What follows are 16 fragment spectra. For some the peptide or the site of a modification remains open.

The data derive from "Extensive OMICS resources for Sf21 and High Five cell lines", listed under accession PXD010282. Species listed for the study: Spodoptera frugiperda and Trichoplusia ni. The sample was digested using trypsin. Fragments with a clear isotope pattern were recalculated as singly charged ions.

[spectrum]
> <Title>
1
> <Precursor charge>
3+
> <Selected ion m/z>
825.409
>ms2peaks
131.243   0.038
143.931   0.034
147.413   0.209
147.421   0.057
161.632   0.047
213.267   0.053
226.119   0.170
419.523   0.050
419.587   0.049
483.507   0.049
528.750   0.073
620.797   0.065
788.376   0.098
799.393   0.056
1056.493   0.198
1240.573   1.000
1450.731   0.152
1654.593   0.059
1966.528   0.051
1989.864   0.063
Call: QQTSPLGSPQPLPSPGNPANEMAR (confidence 0.60)
Peak annotations:
y12 1240.573
y10 1056.493
internal PQ 226.119
y14 1450.731
y7 788.376
y10^2 528.750
y12^2 620.797
b8 799.393

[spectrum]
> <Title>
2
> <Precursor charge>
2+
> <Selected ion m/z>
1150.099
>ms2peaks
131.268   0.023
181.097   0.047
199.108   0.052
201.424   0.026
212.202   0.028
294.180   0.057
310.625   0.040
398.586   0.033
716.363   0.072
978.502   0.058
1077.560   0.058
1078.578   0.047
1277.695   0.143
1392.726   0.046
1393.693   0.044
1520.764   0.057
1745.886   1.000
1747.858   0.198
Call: LEPTLPGAQDSIVYVENGQLR (confidence 0.90)
Cleavages seen: 7 of 20
Protein's organism: Trichoplusia ni
Order taken from the database: L1-L5, P6-A8, S11-I12, Y14-V15, E16-R21
Peak annotations:
y16 1745.886
y11 1277.695
y6 716.363
y9 1077.560
y8 978.502
y13 1520.764
internal PT 199.108
internal PT-H2O 181.097
y12 1392.726

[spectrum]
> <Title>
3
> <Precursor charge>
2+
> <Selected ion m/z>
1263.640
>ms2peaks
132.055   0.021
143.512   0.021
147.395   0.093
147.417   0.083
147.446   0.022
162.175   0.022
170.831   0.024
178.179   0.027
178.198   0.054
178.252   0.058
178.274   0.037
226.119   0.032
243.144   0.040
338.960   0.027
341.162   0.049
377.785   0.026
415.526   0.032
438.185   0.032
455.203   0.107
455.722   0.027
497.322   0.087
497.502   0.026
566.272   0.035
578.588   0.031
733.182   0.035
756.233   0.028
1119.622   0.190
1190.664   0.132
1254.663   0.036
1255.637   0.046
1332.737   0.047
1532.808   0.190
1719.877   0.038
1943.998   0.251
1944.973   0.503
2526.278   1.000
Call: GPWNKPQADAEAAAPAPVEEPKPR (confidence 0.90)
Cleavages seen: 8 of 23
Protein's organism: Trichoplusia ni
Order taken from the database: G1-W3, P6-D9, A10-E11, P15-E20, P21-R24
Peak annotations:
prec 2526.278
y19 1943.998
y10 1119.622
y15 1532.808
y11 1190.664
b4 455.203
y4 497.322
b3 341.162
y13 1332.737
prec-H2O^2 1254.663
b5-NH3 566.272
b4-NH3 438.185

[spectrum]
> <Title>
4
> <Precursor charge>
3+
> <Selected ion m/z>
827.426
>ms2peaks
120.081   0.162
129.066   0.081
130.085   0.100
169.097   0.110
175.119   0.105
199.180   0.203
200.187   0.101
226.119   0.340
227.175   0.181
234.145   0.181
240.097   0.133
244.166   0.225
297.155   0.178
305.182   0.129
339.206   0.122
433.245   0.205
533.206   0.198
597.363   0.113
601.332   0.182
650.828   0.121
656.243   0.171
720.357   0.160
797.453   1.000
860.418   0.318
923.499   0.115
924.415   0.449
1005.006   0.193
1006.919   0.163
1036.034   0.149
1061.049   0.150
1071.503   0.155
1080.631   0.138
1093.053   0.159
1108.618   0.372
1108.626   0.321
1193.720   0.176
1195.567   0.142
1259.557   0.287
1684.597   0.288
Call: APQLALRPNFISTFGM(+15.99)ATDQASK (confidence 0.90)
Cleavages seen: 9 of 22
Order taken from the database: A1-P2, L4-F10, S12-F14, G15-M16, A17-D19, S22-K23
Peak annotations:
y9 924.415
b10 1108.626
y12 1259.557
y4 433.245
y2 234.145
b3 297.155
imm F 120.081
y7 720.357
y12-CH4SO 1195.567
a10 1080.631
y3 305.182
b2 169.097
y1-NH3 130.085

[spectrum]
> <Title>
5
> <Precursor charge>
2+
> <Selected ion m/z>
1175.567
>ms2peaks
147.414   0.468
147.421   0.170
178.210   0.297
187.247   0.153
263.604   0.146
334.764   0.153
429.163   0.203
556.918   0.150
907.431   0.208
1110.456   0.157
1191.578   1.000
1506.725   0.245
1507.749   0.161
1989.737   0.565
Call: DTETVNALSEVGGGISGTADSIEK (confidence 0.60)
Peak annotations:
y13 1191.578
y16 1506.725
y9 907.431
b4-H2O 429.163

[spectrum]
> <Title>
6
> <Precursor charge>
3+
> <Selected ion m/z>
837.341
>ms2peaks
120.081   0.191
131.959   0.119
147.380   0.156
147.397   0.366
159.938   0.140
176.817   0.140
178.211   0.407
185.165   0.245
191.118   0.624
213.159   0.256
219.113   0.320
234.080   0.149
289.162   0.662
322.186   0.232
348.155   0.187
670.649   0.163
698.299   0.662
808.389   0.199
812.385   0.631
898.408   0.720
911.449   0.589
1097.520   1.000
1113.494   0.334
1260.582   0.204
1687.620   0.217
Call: AFEMDTTEDNNESQSLYMDNR (confidence 0.90)
Cleavages seen: 6 of 20
Protein's organism: Trichoplusia ni
Order taken from the database: A1-F2, M4-E12, S13-Q14, S15-L16, Y17-D19, N20-R21
Peak annotations:
y7 898.408
y2 289.162
y5 698.299
a2 191.118
y9 1113.494
b2 219.113
imm F 120.081
b3 348.155

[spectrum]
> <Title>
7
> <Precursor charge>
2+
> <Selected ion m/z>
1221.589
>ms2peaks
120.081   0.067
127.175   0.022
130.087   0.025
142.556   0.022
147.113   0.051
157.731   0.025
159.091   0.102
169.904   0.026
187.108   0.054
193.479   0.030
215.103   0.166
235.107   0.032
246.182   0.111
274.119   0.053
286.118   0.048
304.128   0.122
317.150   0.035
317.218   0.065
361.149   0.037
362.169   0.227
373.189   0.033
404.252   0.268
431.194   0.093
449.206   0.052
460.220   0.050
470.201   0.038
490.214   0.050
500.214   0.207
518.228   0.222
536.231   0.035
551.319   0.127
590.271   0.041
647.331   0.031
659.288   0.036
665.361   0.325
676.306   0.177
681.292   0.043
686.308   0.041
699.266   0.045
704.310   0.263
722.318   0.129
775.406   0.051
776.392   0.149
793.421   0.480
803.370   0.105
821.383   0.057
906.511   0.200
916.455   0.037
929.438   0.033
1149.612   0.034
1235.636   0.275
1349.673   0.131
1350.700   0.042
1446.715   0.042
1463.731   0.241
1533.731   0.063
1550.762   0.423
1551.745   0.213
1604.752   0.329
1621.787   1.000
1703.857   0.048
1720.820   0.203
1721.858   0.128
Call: DVFSSWVASNNSNQIQNFSAVK (confidence 0.99)
Cleavages seen: 18 of 21
Order taken from the database: D1-V2, S12-Q14
Peak annotations:
y15 1621.787
y7 793.421
y14 1550.762
y15-NH3 1604.752
y6 665.361
y11 1235.636
y4 404.252
b6-H2O 704.310
y13 1463.731
b3 362.169
b5-H2O 518.228
y8 906.511
b2 215.103
y7-NH3 776.392
y12 1349.673
b6 722.318
y5 551.319
y2 246.182
b7-H2O 803.370
imm W 159.091
b4-H2O 431.194
imm F 120.081
y3 317.218
y14-NH3 1533.731
b7 821.383
a2 187.108
internal SW 274.119
b4 449.206
y1 147.113
y7-H2O 775.406
internal SSWV 460.220
y16-NH3 1703.857
y13-NH3 1446.715
internal SSW 361.149
b5 536.231
internal SWV 373.189
internal FS 235.107
y1-NH3 130.087

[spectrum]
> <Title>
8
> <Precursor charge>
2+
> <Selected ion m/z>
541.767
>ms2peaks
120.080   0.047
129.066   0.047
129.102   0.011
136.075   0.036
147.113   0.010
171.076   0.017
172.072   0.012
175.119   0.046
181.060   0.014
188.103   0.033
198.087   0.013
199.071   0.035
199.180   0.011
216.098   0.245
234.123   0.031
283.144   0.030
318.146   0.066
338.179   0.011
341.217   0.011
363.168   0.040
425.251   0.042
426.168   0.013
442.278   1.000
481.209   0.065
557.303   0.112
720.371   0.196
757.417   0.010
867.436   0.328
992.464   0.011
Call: TNFYDPGLR (confidence 0.99)
Cleavages seen: 5 of 8
Protein's organism: Trichoplusia ni
Order taken from the database: T1-N2, P6-L8
Peak annotations:
y4 442.278
y7 867.436
b2 216.098
y6 720.371
y5 557.303
imm F 120.080
y1 175.119
y4-NH3 425.251
b3 363.168
imm Y 136.075
b2-NH3 199.071
a2 188.103
internal FYD 426.168
b2-H2O 198.087

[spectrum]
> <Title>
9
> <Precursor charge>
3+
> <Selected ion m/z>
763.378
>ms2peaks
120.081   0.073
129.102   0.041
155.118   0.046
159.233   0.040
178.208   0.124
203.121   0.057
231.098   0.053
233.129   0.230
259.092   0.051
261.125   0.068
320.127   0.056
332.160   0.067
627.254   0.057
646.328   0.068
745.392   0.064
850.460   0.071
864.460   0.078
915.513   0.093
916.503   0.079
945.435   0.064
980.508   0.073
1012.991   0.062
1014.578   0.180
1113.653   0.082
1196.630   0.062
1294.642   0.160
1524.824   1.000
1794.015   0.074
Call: EEAPYAAEDAQVVGLVFHQSK (confidence 0.90)
Cleavages seen: 6 of 20
Order taken from the database: A3-Q11, G14-L15, F17-K21
Peak annotations:
y9 1014.578
y8 915.513
y10 1113.653
imm F 120.081
y5 646.328
internal APY 332.160
y6 745.392
a2 231.098
b2 259.092
y1-H2O 129.102

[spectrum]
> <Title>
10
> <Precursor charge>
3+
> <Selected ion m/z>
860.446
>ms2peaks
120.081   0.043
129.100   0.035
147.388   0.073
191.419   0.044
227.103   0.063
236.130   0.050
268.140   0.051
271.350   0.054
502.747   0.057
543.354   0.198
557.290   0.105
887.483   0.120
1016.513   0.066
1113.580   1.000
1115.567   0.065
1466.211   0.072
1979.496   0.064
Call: EEAQEAIAALNNVIPEGGTEPLSVK (confidence 0.60)
Peak annotations:
y11 1113.580
y5 543.354
y9 887.483
y11^2 557.290
y10 1016.513
internal PE 227.103

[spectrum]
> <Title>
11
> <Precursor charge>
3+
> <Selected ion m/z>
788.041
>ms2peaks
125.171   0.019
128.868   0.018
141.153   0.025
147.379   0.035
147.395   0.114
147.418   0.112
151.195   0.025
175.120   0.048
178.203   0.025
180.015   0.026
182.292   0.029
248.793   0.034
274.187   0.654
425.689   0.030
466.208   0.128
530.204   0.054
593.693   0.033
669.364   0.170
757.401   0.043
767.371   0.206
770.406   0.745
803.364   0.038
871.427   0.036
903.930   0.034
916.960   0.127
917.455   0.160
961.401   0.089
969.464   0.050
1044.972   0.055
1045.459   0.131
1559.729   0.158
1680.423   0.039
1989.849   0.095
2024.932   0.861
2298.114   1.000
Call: (-17.03)-QM(+15.99)RDPPEGDVIRPDAEPADVR (confidence 0.90)
Cleavages seen: 6 of 20
Protein's organism: Trichoplusia ni
Order taken from the database: Q1-D4, P5-D9, V10-R12, P13-D14, A15-D19
Peak annotations:
b19-CH4SO 2024.932
y2 274.187
y12^2 669.364
y17^2 iso1 917.455
b4-CH4SO 466.208
y17^2 916.960
b9-CH4SO 961.401
b19^2 1044.972
b4 530.204
y9 969.464
y1 175.120
b14^2 803.364

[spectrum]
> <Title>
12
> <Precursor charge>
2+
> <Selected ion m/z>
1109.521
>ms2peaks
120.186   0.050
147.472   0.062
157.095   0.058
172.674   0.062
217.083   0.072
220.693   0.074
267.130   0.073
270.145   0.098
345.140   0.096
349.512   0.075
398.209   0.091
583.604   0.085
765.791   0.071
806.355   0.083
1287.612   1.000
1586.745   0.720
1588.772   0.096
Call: SSISEQPTTPAAELEADADASK (confidence 0.60)
Peak annotations:
y13 1287.612
y16 1586.745
b3-H2O 270.145
internal SEQ 345.140
y8 806.355
internal SE 217.083

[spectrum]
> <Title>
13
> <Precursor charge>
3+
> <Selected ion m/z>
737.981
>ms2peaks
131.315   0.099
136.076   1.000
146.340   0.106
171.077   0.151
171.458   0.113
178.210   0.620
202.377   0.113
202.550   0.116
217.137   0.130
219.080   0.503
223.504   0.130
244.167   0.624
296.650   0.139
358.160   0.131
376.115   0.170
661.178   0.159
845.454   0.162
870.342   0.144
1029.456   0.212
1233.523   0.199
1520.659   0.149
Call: DMELDELSSYYENSYEPK (confidence 0.60)
Peak annotations:
imm Y 136.076
y2 244.167
a2 219.080
y8 1029.456
b3 376.115
internal ELD 358.160

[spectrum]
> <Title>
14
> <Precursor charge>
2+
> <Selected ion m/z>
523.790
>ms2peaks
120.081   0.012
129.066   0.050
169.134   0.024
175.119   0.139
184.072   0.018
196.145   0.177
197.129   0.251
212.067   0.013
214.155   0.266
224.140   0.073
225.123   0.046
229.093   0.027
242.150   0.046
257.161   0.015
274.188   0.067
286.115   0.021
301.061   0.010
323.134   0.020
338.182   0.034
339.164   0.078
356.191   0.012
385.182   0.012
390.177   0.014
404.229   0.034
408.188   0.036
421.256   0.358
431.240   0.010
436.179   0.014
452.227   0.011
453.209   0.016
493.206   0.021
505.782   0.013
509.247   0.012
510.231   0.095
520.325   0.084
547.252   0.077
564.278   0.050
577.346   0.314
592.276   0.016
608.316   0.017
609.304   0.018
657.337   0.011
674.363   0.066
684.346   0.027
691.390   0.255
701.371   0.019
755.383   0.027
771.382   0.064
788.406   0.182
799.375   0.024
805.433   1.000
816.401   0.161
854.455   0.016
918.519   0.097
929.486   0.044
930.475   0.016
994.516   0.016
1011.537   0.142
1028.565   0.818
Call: QINNGVFVR (confidence 0.99)
Cleavages seen: 8 of 8
Order taken from the database: none
Peak annotations:
y7 805.433
y3 421.256
y5 577.346
a2 214.155
y6 691.390
y7-NH3 788.406
y1 175.119
y8 918.519
b5-NH3 510.231
y4 520.325
b3-NH3 339.164
b2-H2O 224.140
y2 274.188
y6-NH3 674.363
b2 242.150
b2-NH3 225.123
y3-NH3 404.229
b3-H2O 338.182
internal NN 229.093
b7-H2O 755.383
internal NNG 286.115
b6-NH3 609.304
b6-H2O 608.316
b8-H2O 854.455
b4-NH3 453.209
y2-NH3 257.161
imm F 120.081
b3 356.191
internal NNGV 385.182
b5-H2O 509.247
b4-H2O 452.227

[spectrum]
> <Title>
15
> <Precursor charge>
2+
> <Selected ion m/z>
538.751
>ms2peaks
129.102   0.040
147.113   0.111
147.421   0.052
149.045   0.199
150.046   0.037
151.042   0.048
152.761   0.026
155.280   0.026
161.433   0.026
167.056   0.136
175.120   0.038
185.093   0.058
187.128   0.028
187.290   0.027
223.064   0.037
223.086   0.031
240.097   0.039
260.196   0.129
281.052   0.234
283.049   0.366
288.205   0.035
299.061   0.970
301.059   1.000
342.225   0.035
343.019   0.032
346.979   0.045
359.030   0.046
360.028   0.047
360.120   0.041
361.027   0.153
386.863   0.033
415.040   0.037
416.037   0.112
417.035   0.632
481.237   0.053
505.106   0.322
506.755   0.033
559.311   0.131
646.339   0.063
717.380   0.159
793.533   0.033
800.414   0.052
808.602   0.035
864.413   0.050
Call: DPM(+15.99)ASPSDLK (confidence 0.90)
Cleavages seen: 7 of 9
Protein's organism: Trichoplusia ni
Order taken from the database: P6-D8
Peak annotations:
y7 717.380
y5 559.311
y2 260.196
y1 147.113
y6 646.339
a2 185.093
y9^2 481.237
y8-CH4SO 800.414
y8 864.413
b3 360.120
y1-H2O 129.102

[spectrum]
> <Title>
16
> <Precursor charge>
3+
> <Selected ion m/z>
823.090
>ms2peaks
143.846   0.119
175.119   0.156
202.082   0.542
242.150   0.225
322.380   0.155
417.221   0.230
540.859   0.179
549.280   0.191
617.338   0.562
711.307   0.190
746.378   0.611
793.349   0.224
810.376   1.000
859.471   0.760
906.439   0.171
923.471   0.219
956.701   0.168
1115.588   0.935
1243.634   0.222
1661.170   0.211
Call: QAEHSSAVISTLQQQLETVQNR (confidence 0.90)
Cleavages seen: 10 of 21
Protein's organism: Trichoplusia ni
Order taken from the database: Q1-A7, S10-L12, T18-V19, Q20-N21
Peak annotations:
b8 810.376
y9 1115.588
y7 859.471
y6 746.378
y5 617.338
y3 417.221
internal LQ 242.150
b8-NH3 793.349
y10 1243.634
b9 923.471
y9-H2O^2 549.280
b7 711.307
b9-NH3 906.439
y1 175.119